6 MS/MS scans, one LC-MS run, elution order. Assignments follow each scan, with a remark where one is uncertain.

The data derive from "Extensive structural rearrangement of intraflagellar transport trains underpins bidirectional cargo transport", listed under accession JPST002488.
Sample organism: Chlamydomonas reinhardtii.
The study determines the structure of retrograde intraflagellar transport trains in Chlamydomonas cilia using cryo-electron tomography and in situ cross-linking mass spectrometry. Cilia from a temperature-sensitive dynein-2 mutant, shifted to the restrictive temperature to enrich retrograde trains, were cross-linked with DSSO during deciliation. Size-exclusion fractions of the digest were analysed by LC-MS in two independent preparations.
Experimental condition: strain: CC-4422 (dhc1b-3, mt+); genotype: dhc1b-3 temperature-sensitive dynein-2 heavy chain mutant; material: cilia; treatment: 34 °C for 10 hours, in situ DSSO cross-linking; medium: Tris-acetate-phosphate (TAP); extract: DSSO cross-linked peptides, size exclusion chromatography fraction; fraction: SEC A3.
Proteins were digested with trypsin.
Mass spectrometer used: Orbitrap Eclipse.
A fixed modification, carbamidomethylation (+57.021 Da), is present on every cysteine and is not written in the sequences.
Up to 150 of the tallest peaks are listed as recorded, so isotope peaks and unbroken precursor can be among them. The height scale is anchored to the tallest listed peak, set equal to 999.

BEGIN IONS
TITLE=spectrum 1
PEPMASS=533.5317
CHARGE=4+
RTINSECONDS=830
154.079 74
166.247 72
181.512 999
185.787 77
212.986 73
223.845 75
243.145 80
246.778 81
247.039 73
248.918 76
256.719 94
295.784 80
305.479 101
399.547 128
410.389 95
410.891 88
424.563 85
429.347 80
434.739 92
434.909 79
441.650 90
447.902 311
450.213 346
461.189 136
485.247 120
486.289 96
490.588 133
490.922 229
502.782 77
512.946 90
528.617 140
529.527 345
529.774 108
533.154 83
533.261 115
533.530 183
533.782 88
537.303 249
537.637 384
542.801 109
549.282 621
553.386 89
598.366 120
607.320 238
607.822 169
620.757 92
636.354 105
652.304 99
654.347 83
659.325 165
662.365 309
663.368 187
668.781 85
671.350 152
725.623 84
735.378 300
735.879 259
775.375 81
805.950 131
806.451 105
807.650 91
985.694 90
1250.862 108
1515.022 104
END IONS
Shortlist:
  HGEHVVKPSLEQQLVM(ox)QR (confidence 0.90)
Modifications: oxidation on M16; Monoisotopic mass: 2130.1004 Da; Precursor neutral mass: 2130.098 Da; Residues the ladder does not order: H1-H4, K7-L10, M16-R18
Labelled peaks: y3 = 450.213; y4 = 549.282; y5 = 662.365; b4 = 461.189; b6 = 659.325; b10^2 = 542.801; b11^2 = 607.320; b12^2 = 671.350; b12^3 = 447.902; b13^2 = 735.378; b13^3 = 490.588; y5-CH4SO = 598.366; p^4 = 533.530; b13^3 iso1 = 490.922; p^4 iso1 = 533.782; b11^2 iso1 = 607.822; y5 iso1 = 663.368; b13^2 iso1 = 735.879

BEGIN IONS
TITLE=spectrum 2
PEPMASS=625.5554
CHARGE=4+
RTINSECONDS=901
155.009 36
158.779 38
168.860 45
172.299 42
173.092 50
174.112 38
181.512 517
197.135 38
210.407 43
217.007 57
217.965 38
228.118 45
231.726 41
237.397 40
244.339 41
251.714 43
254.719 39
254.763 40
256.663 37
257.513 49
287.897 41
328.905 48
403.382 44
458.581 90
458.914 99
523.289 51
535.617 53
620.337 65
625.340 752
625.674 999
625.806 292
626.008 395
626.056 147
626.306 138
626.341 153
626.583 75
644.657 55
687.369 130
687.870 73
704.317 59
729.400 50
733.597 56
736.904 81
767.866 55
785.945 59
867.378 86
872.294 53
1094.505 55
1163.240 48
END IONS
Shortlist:
  RLPRPTDAHLTDVCYSNACPR (confidence 0.60)
Precursor neutral mass: 2498.192 Da
Labelled peaks: y6 = 704.317; y7 = 867.378; b12^2 = 687.369; b12^3 = 458.581; b13^2 = 736.904; b12^3 iso1 = 458.914; b12^2 iso1 = 687.870

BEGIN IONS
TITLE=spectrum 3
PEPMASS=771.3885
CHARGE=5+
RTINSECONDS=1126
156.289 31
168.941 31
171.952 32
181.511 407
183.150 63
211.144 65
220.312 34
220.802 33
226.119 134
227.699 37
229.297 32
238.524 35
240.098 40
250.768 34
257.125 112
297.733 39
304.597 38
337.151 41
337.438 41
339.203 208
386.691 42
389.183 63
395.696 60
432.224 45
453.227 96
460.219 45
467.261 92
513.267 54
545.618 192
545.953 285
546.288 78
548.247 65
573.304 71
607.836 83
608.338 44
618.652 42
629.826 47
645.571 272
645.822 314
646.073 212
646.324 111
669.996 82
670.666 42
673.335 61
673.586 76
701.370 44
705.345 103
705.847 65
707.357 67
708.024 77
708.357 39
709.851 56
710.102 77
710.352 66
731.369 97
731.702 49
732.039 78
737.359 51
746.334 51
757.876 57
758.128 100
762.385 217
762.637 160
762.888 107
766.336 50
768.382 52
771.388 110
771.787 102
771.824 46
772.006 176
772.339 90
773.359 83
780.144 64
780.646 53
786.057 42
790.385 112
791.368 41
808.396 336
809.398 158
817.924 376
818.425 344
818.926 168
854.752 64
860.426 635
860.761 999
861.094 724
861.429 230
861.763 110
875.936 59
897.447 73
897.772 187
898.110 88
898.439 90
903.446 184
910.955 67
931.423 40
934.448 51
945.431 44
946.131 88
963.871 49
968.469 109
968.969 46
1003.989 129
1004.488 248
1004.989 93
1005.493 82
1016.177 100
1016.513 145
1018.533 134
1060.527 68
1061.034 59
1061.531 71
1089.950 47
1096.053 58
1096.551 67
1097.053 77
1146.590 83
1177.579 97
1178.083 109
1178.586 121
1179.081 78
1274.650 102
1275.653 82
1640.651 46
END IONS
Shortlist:
  QPPNQATAPIQQPQYAIADADPHADGRPLAYVGPER (confidence 0.85)
  PQPNQATAPIQQPQYAIADADPHADGRPLAYVGPER (confidence 0.05)
These differ by one swap of neighbours.
Modifications: none; Monoisotopic mass: 3851.8979 Da; Precursor neutral mass: 3851.906 Da; Residues the ladder does not order: Q1-P2, P3-T7, P9-I10, P13-Q14, A20-D21, H23-D25, G26-R36
Labelled peaks under the best match: y11^2 = 607.836; y14^3 = 513.267; y15^2 = 817.924; y15^3 = 545.618; y17^2 = 910.955; y18^2 = 968.469; y19^2 = 1003.989; y20^2 = 1060.527; y20^3 = 707.357; y21^2 = 1096.053; y22^2 = 1177.579; y24^3 = 860.426; b2 = 226.119; b7 = 737.359; b8 = 808.396; b10 = 1018.533; b11 = 1146.590; b12 = 1274.650; b5-NH3 = 548.247; b8-H2O = 790.385; b8-NH3 = 791.368; p^5 = 771.388; internal-PIQ = 339.203; internal-PQY = 389.183; internal-PQYA = 460.219; internal-PIQQ = 467.261; internal-PQYAI = 573.304; y15^3 iso1 = 545.953; y15^3 iso2 = 546.288; y11^2 iso1 = 608.338; b8 iso1 = 809.398; y15^2 iso1 = 818.425; y15^2 iso2 = 818.926; y24^3 iso1 = 860.761; y24^3 iso2 = 861.094; y24^3 iso3 = 861.429; y18^2 iso1 = 968.969; y19^2 iso1 = 1004.488; y19^2 iso2 = 1004.989; y19^2 iso3 = 1005.493; y20^2 iso1 = 1061.034; y20^2 iso2 = 1061.531; y21^2 iso1 = 1096.551; y21^2 iso2 = 1097.053; y22^2 iso1 = 1178.083; y22^2 iso2 = 1178.586; y22^2 iso3 = 1179.081; b12 iso1 = 1275.653

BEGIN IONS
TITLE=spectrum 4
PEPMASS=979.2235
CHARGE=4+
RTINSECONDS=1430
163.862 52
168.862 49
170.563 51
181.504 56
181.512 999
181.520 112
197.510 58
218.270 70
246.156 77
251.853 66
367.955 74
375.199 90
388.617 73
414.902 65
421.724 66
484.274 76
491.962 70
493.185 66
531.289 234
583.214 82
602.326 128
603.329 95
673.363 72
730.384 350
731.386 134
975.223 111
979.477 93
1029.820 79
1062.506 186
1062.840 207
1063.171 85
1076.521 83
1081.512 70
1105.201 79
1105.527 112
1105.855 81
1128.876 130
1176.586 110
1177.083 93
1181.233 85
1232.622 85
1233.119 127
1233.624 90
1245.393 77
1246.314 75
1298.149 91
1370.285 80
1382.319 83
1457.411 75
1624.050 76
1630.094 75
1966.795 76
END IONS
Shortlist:
  KTAIVAEPSECKPAGGPQVDDSLLETDM(ox)EVGAAGVEAR (confidence 0.60)
Precursor neutral mass: 3912.865 Da
Labelled peaks: y2 = 246.156; y3 = 375.199; y5 = 531.289; y6 = 602.326; y7 = 673.363; y8 = 730.384; b24^2 = 1232.622; y6 iso1 = 603.329; y8 iso1 = 731.386; b24^2 iso1 = 1233.119; b24^2 iso2 = 1233.624

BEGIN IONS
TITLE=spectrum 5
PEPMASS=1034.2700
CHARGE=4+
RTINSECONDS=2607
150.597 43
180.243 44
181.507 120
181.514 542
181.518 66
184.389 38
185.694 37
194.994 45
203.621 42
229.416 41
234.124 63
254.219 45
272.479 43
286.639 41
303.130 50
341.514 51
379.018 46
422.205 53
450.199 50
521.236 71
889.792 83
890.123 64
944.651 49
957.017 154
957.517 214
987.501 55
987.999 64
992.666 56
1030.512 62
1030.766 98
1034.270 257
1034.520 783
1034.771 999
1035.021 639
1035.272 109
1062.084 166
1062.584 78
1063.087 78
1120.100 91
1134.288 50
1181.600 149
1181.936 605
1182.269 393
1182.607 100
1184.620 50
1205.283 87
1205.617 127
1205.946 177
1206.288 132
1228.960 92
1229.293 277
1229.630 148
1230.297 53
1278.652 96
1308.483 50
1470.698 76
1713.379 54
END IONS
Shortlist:
  STNFAAPNLSHLESPSNEDPLPISDDDADKSLVLQVGLK (confidence 0.60)
Precursor neutral mass: 4133.051 Da
Labelled peaks: y18^2 = 957.017; y20^2 = 1062.084; y33^3 = 1181.600; y34^3 = 1205.283; y35^3 = 1228.960; b3 = 303.130; b4 = 450.199; b5 = 521.236; y3-NH3^2 = 150.597; a4 = 422.205; p^4 = 1034.270; y18^2 iso1 = 957.517; p^4 iso1 = 1034.520; p^4 iso2 = 1034.771; p^4 iso3 = 1035.021; y20^2 iso1 = 1062.584; y20^2 iso2 = 1063.087; y33^3 iso1 = 1181.936; y33^3 iso2 = 1182.269; y33^3 iso3 = 1182.607; y34^3 iso1 = 1205.617; y34^3 iso2 = 1205.946; y34^3 iso3 = 1206.288; y35^3 iso1 = 1229.293; y35^3 iso2 = 1229.630

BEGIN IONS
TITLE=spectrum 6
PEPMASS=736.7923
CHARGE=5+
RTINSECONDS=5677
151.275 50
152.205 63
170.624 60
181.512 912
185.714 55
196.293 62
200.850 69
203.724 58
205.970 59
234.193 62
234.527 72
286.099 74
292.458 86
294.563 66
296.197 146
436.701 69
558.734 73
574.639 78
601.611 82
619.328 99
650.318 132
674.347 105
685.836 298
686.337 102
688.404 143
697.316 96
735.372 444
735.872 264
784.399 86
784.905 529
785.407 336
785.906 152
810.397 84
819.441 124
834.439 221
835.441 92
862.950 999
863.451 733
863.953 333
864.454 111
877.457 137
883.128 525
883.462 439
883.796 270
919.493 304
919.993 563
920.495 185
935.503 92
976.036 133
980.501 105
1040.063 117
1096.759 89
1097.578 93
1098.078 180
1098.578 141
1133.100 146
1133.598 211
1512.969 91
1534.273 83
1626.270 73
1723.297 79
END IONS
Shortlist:
  VTLLNFMITPDGLADQLLGVVVAQERPDLEEQR (confidence 0.90)
Modifications: none; Monoisotopic mass: 3678.9291 Da; Precursor neutral mass: 3678.925 Da; Residues the ladder does not order: V1-F6, I8-T9, P10-L13, Q24-D28, L29-R33
Labelled peaks: y5 = 674.347; y10^2 = 650.318; y11^2 = 685.836; y13^2 = 784.905; y14^2 = 834.439; y15^2 = 862.950; y16^2 = 919.493; y17^2 = 976.036; y18^2 = 1040.063; y19^2 = 1097.578; y20^2 = 1133.100; y24^3 = 883.128; b6 = 688.404; b7 = 819.441; b3-H2O = 296.197; y11^2 iso1 = 686.337; y13^2 iso1 = 785.407; y13^2 iso2 = 785.906; y15^2 iso1 = 863.451; y15^2 iso2 = 863.953; y15^2 iso3 = 864.454; y24^3 iso1 = 883.462; y24^3 iso2 = 883.796; y16^2 iso1 = 919.993; y16^2 iso2 = 920.495; y19^2 iso1 = 1098.078; y19^2 iso2 = 1098.578; y20^2 iso1 = 1133.598